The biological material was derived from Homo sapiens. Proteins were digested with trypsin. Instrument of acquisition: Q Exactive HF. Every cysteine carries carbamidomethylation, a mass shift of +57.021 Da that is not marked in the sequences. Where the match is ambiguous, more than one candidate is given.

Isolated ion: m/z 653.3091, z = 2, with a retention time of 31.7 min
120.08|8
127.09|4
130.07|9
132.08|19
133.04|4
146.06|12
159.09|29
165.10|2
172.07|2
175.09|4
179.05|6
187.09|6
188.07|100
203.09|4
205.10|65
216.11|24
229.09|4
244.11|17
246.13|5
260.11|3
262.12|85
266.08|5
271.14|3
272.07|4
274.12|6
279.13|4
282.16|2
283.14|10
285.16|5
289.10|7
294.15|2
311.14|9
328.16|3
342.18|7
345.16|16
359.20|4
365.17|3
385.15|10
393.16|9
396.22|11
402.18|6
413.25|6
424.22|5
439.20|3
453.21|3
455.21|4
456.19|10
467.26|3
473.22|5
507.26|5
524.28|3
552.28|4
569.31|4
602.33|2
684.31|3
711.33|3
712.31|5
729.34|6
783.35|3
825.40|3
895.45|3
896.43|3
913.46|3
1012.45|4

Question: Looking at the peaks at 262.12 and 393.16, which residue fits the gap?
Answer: Between the peaks lies a gap of 131.04, matching methionine (M), for which the residue mass is 131.04.

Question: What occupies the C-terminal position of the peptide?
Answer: W = tryptophan.

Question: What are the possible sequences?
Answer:
* LGNGVQCLAMGW: 0.99

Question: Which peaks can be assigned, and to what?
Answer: 205.10 y1 | 262.12 y2 | 393.16 y3 | 285.16 b3 | 342.18 b4 | 569.31 b6 | 729.34 b7 | 913.46 b9 | 187.09 y1-H2O | 244.11 y2-H2O | 424.22 b5-NH3 | 552.28 b6-NH3 | 711.33 b7-H2O | 712.31 b7-NH3 | 825.40 b8-NH3 | 895.45 b9-H2O | 896.43 b9-NH3 | 229.09 int. GNG | 260.11 int. AMG | 271.14 int. NGV | 328.16 int. GNGV | 345.16 int. CLA | 402.18 int. QCL | 473.22 int. QCLA | 133.04 immonium C(cam) | 159.09 immonium W

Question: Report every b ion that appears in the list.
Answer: b3, b4, b6, b7 and b9.

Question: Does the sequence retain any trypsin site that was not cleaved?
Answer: No.